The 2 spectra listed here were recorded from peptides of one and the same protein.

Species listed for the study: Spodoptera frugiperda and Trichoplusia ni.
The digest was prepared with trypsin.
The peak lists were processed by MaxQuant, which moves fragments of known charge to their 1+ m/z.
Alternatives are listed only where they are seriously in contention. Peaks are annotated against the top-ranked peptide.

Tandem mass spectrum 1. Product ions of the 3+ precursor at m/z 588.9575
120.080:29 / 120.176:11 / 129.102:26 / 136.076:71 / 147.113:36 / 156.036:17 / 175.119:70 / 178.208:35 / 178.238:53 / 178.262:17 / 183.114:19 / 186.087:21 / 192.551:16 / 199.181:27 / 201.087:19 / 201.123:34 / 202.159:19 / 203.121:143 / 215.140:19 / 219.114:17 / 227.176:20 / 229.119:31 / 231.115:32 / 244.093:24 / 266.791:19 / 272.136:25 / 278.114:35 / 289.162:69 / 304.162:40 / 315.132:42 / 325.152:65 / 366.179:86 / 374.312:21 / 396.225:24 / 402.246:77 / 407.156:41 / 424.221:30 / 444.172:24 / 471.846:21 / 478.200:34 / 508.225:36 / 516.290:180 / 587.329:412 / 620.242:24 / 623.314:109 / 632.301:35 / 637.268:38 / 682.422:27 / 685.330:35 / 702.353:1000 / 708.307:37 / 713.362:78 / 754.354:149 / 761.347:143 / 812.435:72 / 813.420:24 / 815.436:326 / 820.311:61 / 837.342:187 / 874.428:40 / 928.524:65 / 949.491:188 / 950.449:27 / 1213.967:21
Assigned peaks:
175.119 → y1 +R
289.162 → y2 +N
402.246 → y3 +I
516.290 → y4 +N
587.329 → y5 +A
702.353 → y6 +D
815.436 → y7 +L
928.524 → y8 +L
231.115 → b2 +MV
508.225 → b4 +YN
637.268 → b5 +E
708.307 → b6 +A
837.342 → b7 +E
272.136 → y2-NH3
685.330 → y6-NH3
620.242 → b5-NH3
820.311 → b7-NH3
203.121 → a2
366.179 → a3
186.087 → internal-AN
199.181 → internal-LL-CO
201.087 → internal-EA
201.123 → internal-LD-CO
227.176 → internal-LL
229.119 → internal-LD
244.093 → internal-NE
278.114 → internal-YN
315.132 → internal-NEA
407.156 → internal-YNE
444.172 → internal-NEAE
136.076 → imm(Y)
Ranking:
1. MVYNEAELLDANINR: 99%

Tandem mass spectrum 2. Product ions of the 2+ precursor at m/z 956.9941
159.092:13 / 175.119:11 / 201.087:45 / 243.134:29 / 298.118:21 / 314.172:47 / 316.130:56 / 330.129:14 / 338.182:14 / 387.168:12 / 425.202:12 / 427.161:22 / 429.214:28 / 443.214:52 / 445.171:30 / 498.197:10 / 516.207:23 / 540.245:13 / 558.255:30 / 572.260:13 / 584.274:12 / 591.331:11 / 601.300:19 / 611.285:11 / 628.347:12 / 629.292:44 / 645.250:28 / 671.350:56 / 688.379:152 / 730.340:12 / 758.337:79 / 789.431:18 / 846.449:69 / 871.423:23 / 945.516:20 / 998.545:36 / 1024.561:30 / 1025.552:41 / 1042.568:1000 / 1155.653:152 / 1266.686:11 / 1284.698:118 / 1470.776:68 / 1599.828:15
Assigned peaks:
175.119 → y1 +R
338.182 → y2 +Y
591.331 → y5 +PGV
688.379 → y6 +P
789.431 → y7 +T
846.449 → y8 +G
945.516 → y9 +V
1042.568 → y10 +P
1155.653 → y11 +I
1284.698 → y12 +E
1470.776 → y13 +W
1599.828 → y14 +E
201.087 → b2 +AE
314.172 → b3 +I
443.214 → b4 +E
629.292 → b5 +W
758.337 → b6 +E
871.423 → b7 +I
671.350 → y6-NH3
1024.561 → y10-H2O
1025.552 → y10-NH3
1266.686 → y12-H2O
425.202 → b4-H2O
611.285 → b5-H2O
601.300 → a5
730.340 → a6
243.134 → internal-EI
298.118 → internal-EW-H2O
316.130 → internal-EW
427.161 → internal-EWE-H2O
429.214 → internal-IEW
445.171 → internal-EWE
558.255 → internal-EIEW
159.092 → imm(W)
Ranking:
1. AEIEWEIPVGTPPGVYR: 99%

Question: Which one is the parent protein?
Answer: Neutral ceramidase (LOC113497718, A0A7E5VXZ3, Trichoplusia ni).

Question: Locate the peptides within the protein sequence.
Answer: MVYNEAELLDANINR (161-175), AEIEWEIPVGTPPGVYR (652-668).

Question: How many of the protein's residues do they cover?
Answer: Coverage = 32/695 residues = 5%.